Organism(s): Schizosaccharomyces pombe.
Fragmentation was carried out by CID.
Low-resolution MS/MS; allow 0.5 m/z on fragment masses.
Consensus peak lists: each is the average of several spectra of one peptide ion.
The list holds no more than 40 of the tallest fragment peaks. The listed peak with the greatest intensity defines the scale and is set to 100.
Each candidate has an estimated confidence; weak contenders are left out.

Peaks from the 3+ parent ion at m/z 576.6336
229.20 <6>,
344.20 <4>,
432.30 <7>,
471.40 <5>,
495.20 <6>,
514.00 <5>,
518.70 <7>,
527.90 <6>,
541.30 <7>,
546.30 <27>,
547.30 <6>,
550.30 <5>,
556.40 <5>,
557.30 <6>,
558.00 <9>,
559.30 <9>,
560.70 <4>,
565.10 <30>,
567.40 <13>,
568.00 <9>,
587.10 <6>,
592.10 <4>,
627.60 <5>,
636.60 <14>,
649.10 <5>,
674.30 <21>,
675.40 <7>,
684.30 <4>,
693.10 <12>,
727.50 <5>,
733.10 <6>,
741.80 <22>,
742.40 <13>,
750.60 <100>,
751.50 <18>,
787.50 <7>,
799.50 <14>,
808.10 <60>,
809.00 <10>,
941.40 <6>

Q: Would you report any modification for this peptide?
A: No, there is none to report.

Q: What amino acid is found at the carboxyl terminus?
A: R = arginine.

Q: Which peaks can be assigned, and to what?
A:
y3 +WAR	432.30
y4 +N	546.30
y5 +Q	674.30
y6 +L	787.50
y9(2+) +HFT	587.10
y10(2+) +V	636.60
y11(2+) +L	693.10
y12(2+) +D	750.60
y13(2+) +D	808.10
b3 +IDD	344.20
b5 +LV	556.40
b8 +HFT	941.40
b8(2+)	471.40
b9(2+) +L	527.90
b11(2+) +QN	649.10
y4+i	547.30

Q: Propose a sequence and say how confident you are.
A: IDDLVHFTLQNWAR
Certainty: confident, 99%

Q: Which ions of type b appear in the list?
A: b3, b5, b8, b9 and b11.

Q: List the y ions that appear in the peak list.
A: y3, y4, y5, y6, y9, y10, y11, y12 and y13.

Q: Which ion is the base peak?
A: Peak m/z 750.60 -> y12(2+): the last 12 residues (DLVHFTLQNWAR), charge 2+.